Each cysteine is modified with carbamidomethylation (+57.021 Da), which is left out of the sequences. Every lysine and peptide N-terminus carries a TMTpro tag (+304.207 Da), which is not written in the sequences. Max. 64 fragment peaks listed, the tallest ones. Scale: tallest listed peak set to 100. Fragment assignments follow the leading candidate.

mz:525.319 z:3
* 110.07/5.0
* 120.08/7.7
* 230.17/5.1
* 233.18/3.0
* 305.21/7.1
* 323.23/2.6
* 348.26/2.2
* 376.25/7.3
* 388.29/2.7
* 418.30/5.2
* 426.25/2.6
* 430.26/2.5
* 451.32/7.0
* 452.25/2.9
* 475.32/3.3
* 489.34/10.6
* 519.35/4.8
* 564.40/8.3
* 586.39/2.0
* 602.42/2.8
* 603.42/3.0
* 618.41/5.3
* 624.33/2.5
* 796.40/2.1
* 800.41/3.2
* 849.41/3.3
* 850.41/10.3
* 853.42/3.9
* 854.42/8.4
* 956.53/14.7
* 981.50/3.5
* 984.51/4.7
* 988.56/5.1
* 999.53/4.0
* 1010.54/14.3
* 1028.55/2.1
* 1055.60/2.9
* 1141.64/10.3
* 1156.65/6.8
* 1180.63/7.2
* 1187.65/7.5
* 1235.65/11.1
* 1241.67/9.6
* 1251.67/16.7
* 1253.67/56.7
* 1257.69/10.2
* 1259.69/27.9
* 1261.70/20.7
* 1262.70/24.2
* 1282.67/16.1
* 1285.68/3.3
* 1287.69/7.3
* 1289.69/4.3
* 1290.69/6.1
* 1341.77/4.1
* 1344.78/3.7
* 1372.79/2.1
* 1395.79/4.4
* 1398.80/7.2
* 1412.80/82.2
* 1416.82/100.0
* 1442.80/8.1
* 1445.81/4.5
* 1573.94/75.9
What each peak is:
1573.94,parent
956.53,y6
1010.54,b7
564.40,y2
305.21,cleaved tag
451.32,y1
1156.65,y8
618.41,b3
418.30,b1
519.35,b2
1055.60,y7
Peptide call: LTVPSADLK and a sodium ion in place of a proton (+21.982 Da), position not fixed by the fragments
Conf.: uncertain
Runners-up: none
Precursor neutral mass: 1572.935 Da

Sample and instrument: Sample organism: Rattus norvegicus. The sample: material: hippocampus; time: aged (70 weeks old at start); tmt mix: ethanol gavage and water gavage rats; fraction: 10. Cleaved with trypsin. The mass spectrometer was Q Exactive HF.